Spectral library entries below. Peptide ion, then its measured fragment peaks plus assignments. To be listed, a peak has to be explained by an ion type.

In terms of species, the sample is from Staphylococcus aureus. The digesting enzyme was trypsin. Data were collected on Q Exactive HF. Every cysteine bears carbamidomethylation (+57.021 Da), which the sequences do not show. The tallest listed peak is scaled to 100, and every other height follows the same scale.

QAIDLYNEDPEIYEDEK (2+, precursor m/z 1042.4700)
productMz:147.113 | RelativeIntensity:9 | ion:y1
productMz:157.134 | RelativeIntensity:7 | ion:AI-CO internal
productMz:172.108 | RelativeIntensity:25 | ion:a2
productMz:182.092 | RelativeIntensity:21 | ion:b2-H2O
productMz:183.077 | RelativeIntensity:10 | ion:b2-NH3
productMz:185.129 | RelativeIntensity:11 | ion:AI internal
productMz:200.103 | RelativeIntensity:33 | ion:b2
productMz:201.123 | RelativeIntensity:11 | ion:ID-CO internal
productMz:227.103 | RelativeIntensity:27 | ion:PE internal
productMz:229.118 | RelativeIntensity:27 | ion:ID internal
productMz:244.093 | RelativeIntensity:7 | ion:NE internal
productMz:258.145 | RelativeIntensity:25 | ion:y2-H2O
productMz:276.155 | RelativeIntensity:21 | ion:y2
productMz:278.113 | RelativeIntensity:9 | ion:YN internal
productMz:293.113 | RelativeIntensity:6 | ion:YE internal
productMz:295.176 | RelativeIntensity:10 | ion:b3-H2O
productMz:296.161 | RelativeIntensity:27 | ion:b3-NH3
productMz:300.156 | RelativeIntensity:14 | ion:AID internal
productMz:313.187 | RelativeIntensity:21 | ion:b3
productMz:340.187 | RelativeIntensity:23 | ion:PEI internal
productMz:342.130 | RelativeIntensity:13 | ion:EDP internal
productMz:342.203 | RelativeIntensity:6 | ion:IDL internal
productMz:359.120 | RelativeIntensity:7 | ion:NED internal
productMz:391.181 | RelativeIntensity:19 | ion:y3
productMz:408.139 | RelativeIntensity:10 | ion:YED internal
productMz:410.203 | RelativeIntensity:39 | ion:b4-H2O
productMz:411.186 | RelativeIntensity:55 | ion:b4-NH3
productMz:428.214 | RelativeIntensity:28 | ion:b4
productMz:502.214 | RelativeIntensity:10 | ion:y4-H2O
productMz:503.249 | RelativeIntensity:6 | ion:PEIY internal
productMz:520.224 | RelativeIntensity:25 | ion:y4
productMz:522.184 | RelativeIntensity:8 | ion:YNED internal
productMz:523.288 | RelativeIntensity:8 | ion:b5-H2O
productMz:524.270 | RelativeIntensity:11 | ion:b5-NH3
productMz:537.183 | RelativeIntensity:6 | ion:YEDE internal
productMz:632.292 | RelativeIntensity:7 | ion:PEIYE internal
productMz:665.278 | RelativeIntensity:6 | ion:y5-H2O
productMz:683.288 | RelativeIntensity:65 | ion:y5
productMz:747.319 | RelativeIntensity:19 | ion:PEIYED internal
productMz:796.372 | RelativeIntensity:25 | ion:y6
productMz:1004.456 | RelativeIntensity:6 | ion:y8-H2O
productMz:1022.467 | RelativeIntensity:100 | ion:y8
productMz:1044.460 | RelativeIntensity:11 | ion:b9-H2O
productMz:1137.495 | RelativeIntensity:13 | ion:y9
productMz:1266.537 | RelativeIntensity:7 | ion:y10
productMz:1380.580 | RelativeIntensity:14 | ion:y11
productMz:1543.642 | RelativeIntensity:11 | ion:y12
Reliability: confident, 99%

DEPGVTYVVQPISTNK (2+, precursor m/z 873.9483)
productMz:129.102 | RelativeIntensity:33 | ion:y1-H2O
productMz:130.086 | RelativeIntensity:7 | ion:y1-NH3
productMz:136.076 | RelativeIntensity:18 | ion:imm Y
productMz:147.113 | RelativeIntensity:11 | ion:y1
productMz:217.082 | RelativeIntensity:17 | ion:a2
productMz:244.129 | RelativeIntensity:7 | ion:y2-NH3
productMz:245.077 | RelativeIntensity:15 | ion:b2
productMz:254.150 | RelativeIntensity:53 | ion:PGV internal
productMz:258.145 | RelativeIntensity:7 | ion:GVT internal
productMz:261.156 | RelativeIntensity:12 | ion:y2
productMz:327.202 | RelativeIntensity:7 | ion:VVQ internal
productMz:355.198 | RelativeIntensity:18 | ion:PGVT internal
productMz:362.204 | RelativeIntensity:12 | ion:y3
productMz:364.187 | RelativeIntensity:15 | ion:VTY internal
productMz:399.151 | RelativeIntensity:10 | ion:b4
productMz:449.236 | RelativeIntensity:35 | ion:y4
productMz:490.267 | RelativeIntensity:13 | ion:YVVQ internal
productMz:518.261 | RelativeIntensity:15 | ion:PGVTY internal
productMz:617.329 | RelativeIntensity:15 | ion:PGVTYV internal
productMz:642.348 | RelativeIntensity:9 | ion:y6-NH3
productMz:659.373 | RelativeIntensity:100 | ion:y6
productMz:769.421 | RelativeIntensity:14 | ion:y7-H2O
productMz:770.406 | RelativeIntensity:30 | ion:y7-NH3
productMz:787.433 | RelativeIntensity:10 | ion:y7
productMz:886.500 | RelativeIntensity:29 | ion:y8
productMz:985.569 | RelativeIntensity:22 | ion:y9
productMz:1148.634 | RelativeIntensity:17 | ion:y10
productMz:1249.680 | RelativeIntensity:23 | ion:y11
Reliability: confident, 99%

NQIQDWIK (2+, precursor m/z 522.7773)
productMz:84.045 | RelativeIntensity:24 | ion:imm Q-NH3
productMz:84.081 | RelativeIntensity:46 | ion:imm K-NH3
productMz:86.097 | RelativeIntensity:100 | ion:imm L/I
productMz:87.056 | RelativeIntensity:60 | ion:a1
productMz:88.040 | RelativeIntensity:41 | ion:imm D
productMz:101.071 | RelativeIntensity:15 | ion:imm Q
productMz:129.102 | RelativeIntensity:36 | ion:y1-H2O
productMz:130.086 | RelativeIntensity:46 | ion:y1-NH3
productMz:147.113 | RelativeIntensity:68 | ion:y1
productMz:159.092 | RelativeIntensity:38 | ion:imm W
productMz:226.082 | RelativeIntensity:55 | ion:b2-NH3
productMz:242.150 | RelativeIntensity:19 | ion:QI internal
productMz:243.109 | RelativeIntensity:51 | ion:b2
productMz:244.093 | RelativeIntensity:28 | ion:QD internal
productMz:260.197 | RelativeIntensity:28 | ion:y2
productMz:272.176 | RelativeIntensity:18 | ion:WI-CO internal
productMz:274.119 | RelativeIntensity:8 | ion:DW-CO internal
productMz:300.171 | RelativeIntensity:5 | ion:WI internal
productMz:302.114 | RelativeIntensity:27 | ion:DW internal
productMz:356.193 | RelativeIntensity:8 | ion:b3
productMz:357.177 | RelativeIntensity:39 | ion:IQD internal
productMz:415.199 | RelativeIntensity:6 | ion:DWI internal
productMz:430.172 | RelativeIntensity:28 | ion:QDW internal
productMz:446.276 | RelativeIntensity:26 | ion:y3
productMz:543.256 | RelativeIntensity:12 | ion:IQDW internal
productMz:561.303 | RelativeIntensity:20 | ion:y4
productMz:671.353 | RelativeIntensity:9 | ion:y5-H2O
productMz:672.335 | RelativeIntensity:24 | ion:y5-NH3
productMz:689.362 | RelativeIntensity:23 | ion:y5
productMz:802.445 | RelativeIntensity:14 | ion:y6
Reliability: confident, 99%

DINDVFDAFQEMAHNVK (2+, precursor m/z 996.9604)
productMz:147.113 | RelativeIntensity:8 | ion:y1
productMz:201.124 | RelativeIntensity:100 | ion:a2
productMz:202.082 | RelativeIntensity:7 | ion:ND-CO internal
productMz:209.103 | RelativeIntensity:5 | ion:AH internal
productMz:229.119 | RelativeIntensity:49 | ion:b2
productMz:230.077 | RelativeIntensity:35 | ion:ND internal
productMz:252.109 | RelativeIntensity:14 | ion:HN internal
productMz:263.103 | RelativeIntensity:6 | ion:FD internal
productMz:323.147 | RelativeIntensity:6 | ion:AHN internal
productMz:329.146 | RelativeIntensity:22 | ion:NDV internal
productMz:334.139 | RelativeIntensity:7 | ion:FDA internal
productMz:343.161 | RelativeIntensity:21 | ion:b3
productMz:343.197 | RelativeIntensity:5 | ion:y3-NH3
productMz:351.179 | RelativeIntensity:8 | ion:HNV internal
productMz:360.224 | RelativeIntensity:14 | ion:y3
productMz:362.171 | RelativeIntensity:5 | ion:DVF internal
productMz:422.214 | RelativeIntensity:5 | ion:AHNV internal
productMz:440.178 | RelativeIntensity:6 | ion:b4-H2O
productMz:441.159 | RelativeIntensity:6 | ion:b4-NH3
productMz:454.186 | RelativeIntensity:4 | ion:MAHN internal
productMz:458.188 | RelativeIntensity:55 | ion:b4
productMz:480.255 | RelativeIntensity:6 | ion:y4-NH3
productMz:497.283 | RelativeIntensity:31 | ion:y4
productMz:529.262 | RelativeIntensity:6 | ion:a5
productMz:557.261 | RelativeIntensity:5 | ion:b5
productMz:568.320 | RelativeIntensity:18 | ion:y5
productMz:699.360 | RelativeIntensity:14 | ion:y6
productMz:828.404 | RelativeIntensity:11 | ion:y7
productMz:956.463 | RelativeIntensity:7 | ion:y8
productMz:1103.531 | RelativeIntensity:12 | ion:y9
productMz:1174.571 | RelativeIntensity:13 | ion:y10
productMz:1289.595 | RelativeIntensity:13 | ion:y11
productMz:1419.646 | RelativeIntensity:4 | ion:y12-NH3
productMz:1436.663 | RelativeIntensity:22 | ion:y12
Reliability: confident, 99%